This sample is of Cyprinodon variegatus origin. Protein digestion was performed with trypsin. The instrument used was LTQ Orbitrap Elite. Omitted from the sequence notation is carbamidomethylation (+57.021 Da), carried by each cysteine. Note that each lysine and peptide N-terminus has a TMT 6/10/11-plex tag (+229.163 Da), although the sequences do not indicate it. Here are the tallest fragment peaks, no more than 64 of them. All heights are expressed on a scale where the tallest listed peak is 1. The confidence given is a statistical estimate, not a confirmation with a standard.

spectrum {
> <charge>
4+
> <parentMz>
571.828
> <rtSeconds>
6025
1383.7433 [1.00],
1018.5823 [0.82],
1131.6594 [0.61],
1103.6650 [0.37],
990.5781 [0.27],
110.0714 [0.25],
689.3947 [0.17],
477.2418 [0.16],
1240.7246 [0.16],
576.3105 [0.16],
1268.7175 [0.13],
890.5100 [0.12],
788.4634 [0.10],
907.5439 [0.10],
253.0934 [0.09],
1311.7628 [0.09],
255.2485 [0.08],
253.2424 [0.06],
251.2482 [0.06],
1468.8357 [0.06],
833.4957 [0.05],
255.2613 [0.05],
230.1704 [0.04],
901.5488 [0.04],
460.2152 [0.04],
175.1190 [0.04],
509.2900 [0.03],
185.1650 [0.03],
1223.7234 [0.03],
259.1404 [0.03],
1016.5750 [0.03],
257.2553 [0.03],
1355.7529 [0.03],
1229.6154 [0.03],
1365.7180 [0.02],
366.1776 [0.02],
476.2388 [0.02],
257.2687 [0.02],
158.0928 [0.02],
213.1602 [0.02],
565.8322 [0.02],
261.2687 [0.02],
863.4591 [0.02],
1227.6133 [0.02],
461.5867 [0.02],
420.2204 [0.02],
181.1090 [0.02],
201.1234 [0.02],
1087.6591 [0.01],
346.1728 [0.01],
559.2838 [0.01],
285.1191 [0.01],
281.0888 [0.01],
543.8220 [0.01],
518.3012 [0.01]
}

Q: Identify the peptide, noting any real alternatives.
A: MDKGQIHDIVLVGGSTR
Estimated probability: 0.95

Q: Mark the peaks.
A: {"110.0714": "H immonium", "158.0928": "y1-NH3+", "175.1190": "y1+", "185.1650": "int IV-CO", "213.1602": "int IV", "230.1704": "whole tag", "253.0934": "int HD", "259.1404": "y2-NH3+", "346.1728": "y3-NH3+", "366.1776": "int IHD", "420.2204": "y4+", "460.2152": "y5-NH3+", "476.2388": "b2+", "477.2418": "y5+", "559.2838": "y6-NH3+", "576.3105": "y6+", "689.3947": "y7+", "788.4634": "y8+", "833.4957": "b3+", "890.5100": "b4+", "901.5488": "y9+", "990.5781": "a5+", "1016.5750": "y10+", "1018.5823": "b5+", "1103.6650": "a6+", "1131.6594": "b6+", "1240.7246": "a7+", "1268.7175": "b7+", "1355.7529": "a8+", "1383.7433": "b8+"}